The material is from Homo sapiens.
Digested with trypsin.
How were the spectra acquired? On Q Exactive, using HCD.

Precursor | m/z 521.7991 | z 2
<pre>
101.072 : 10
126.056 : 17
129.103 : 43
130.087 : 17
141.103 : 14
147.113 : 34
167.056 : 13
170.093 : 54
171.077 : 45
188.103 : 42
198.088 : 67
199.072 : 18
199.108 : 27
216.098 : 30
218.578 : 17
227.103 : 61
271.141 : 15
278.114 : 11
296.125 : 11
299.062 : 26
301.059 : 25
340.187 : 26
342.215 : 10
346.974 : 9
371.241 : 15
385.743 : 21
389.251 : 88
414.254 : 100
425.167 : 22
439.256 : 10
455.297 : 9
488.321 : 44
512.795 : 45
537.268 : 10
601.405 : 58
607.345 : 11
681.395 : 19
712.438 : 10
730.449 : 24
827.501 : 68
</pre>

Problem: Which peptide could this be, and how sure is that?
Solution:
#1 QSPELVK[+114.0429]K - very strong

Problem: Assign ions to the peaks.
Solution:
mz,ion
101.07,a1
129.10,y1-H2O
130.09,y1-NH3
147.11,y1
188.10,a2
198.09,b2-H2O
199.07,b2-NH3
199.11,int PE-CO
216.10,b2
227.10,int PE
296.13,b3-NH3
340.19,int PEL
342.22,int VK[+114.0429]
371.24,y2-H2O
389.25,y2
414.25,y6++
425.17,b4-NH3
439.26,int PELV
455.30,int LVK[+114.0429]
488.32,y3
512.80,prec-H2O++
537.27,b5-H2O
601.41,y4
681.40,int PELVK[+114.0429]
712.44,y5-H2O
730.45,y5
827.50,y6

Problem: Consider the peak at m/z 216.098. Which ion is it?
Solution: The peak at m/z 216.098 is the ion b2, which here means the first 2 residues (QS), charge 1+.

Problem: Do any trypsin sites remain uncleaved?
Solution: Missed cleavages: none.

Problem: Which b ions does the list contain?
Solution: b2.